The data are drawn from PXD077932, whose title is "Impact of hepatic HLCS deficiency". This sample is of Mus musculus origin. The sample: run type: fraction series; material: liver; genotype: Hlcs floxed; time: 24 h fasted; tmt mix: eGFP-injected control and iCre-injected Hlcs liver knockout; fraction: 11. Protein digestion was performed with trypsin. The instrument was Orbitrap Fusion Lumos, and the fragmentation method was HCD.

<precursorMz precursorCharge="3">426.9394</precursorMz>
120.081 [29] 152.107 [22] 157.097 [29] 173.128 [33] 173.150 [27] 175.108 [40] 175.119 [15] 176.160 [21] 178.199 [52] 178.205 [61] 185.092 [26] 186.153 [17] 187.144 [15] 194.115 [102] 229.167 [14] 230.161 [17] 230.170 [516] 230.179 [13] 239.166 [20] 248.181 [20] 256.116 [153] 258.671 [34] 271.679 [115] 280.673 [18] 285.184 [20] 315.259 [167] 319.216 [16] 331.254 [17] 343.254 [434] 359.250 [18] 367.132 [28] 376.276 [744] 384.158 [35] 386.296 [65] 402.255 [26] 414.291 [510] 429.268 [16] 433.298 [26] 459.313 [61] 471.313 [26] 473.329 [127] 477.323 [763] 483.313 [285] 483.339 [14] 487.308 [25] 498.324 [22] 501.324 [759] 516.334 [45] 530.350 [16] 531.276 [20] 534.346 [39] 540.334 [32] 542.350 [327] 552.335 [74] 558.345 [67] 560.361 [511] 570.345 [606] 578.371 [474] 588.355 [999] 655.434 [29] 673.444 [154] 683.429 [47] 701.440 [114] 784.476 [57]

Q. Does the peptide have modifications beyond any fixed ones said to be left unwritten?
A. Yes, it is modified: a TMT 6/10/11-plex tag on the N-terminus and a TMT 6/10/11-plex tag on K8.

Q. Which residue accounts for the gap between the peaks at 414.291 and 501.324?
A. A gap of 87.033 fits serine (S), residue mass 87.032.

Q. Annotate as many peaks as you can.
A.
  230.161 y2-H2O++
  230.170 tag ion
  239.166 y2++
  315.259 a1+
  343.254 b1+
  359.250 y1-NH3+
  376.276 y1+
  386.296 a2+
  414.291 b2+
  459.313 y2-H2O+
  473.329 a3+
  477.323 y2+
  483.313 b3-H2O+
  501.324 b3+
  560.361 y3-H2O+
  570.345 b4-H2O+
  578.371 y3+
  588.355 b4+
  673.444 y4-H2O+
  683.429 b5-H2O+
  701.440 b5+
  784.476 b6-H2O+

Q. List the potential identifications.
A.
1. [TMT6plex]-LASSLTTK[TMT6plex] (prob. 0.99)

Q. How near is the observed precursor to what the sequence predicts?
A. The m/z should be 426.9393 in theory, so the error is +0.3 ppm.

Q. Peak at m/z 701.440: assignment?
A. The peak at m/z 701.440 belongs to b5+, i.e. the first 5 residues (LASSL), charge 1+.

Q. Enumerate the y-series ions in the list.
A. y1, y2 and y3.

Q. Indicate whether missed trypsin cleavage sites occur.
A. None were missed.